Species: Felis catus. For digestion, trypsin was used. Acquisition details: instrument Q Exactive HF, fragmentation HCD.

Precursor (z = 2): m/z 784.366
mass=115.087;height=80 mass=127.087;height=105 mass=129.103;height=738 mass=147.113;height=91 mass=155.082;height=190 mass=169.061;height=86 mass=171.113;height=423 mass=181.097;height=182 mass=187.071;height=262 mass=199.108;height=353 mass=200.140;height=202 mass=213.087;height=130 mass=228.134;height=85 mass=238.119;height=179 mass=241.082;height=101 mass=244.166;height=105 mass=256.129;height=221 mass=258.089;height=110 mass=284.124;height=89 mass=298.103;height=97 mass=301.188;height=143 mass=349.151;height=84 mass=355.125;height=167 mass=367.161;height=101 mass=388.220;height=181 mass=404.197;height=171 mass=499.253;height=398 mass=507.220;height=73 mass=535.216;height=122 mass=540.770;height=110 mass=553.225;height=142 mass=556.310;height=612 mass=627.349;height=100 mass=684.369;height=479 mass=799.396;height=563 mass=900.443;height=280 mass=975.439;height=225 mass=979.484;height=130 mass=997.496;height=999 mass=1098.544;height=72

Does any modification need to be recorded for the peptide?
No.

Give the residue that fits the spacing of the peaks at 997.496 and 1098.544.
Observed 101.048, residue mass 101.048, matched to threonine (T).

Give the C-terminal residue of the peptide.
Lysine [K].

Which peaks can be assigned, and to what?
y1+ +K 147.113
y2+ +P 244.166
y3+ +G 301.188
y4+ +S 388.220
y6+ +PA 556.310
y7+ +A 627.349
y8+ +G 684.369
y9+ +D 799.396
y10+ +T 900.443
y11+ +P 997.496
y11++ 499.253
y12+ +T 1098.544
b2+ +EG 187.071
y1-H2O+ 129.103
y11-H2O+ 979.484
y12-H2O++ 540.770
b2-H2O+ 169.061
b3-H2O+ 298.103
b4-H2O+ 355.125
b6-H2O+ 553.225
internal GP-CO 127.087
internal GP 155.082
internal PT-CO 171.113
internal PT-H2O 181.097
internal PT 199.108
internal GPT-H2O 238.119
internal GPT 256.129
internal EGP 284.124

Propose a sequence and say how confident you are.
EGEGPTPTDGAPASGPK - very high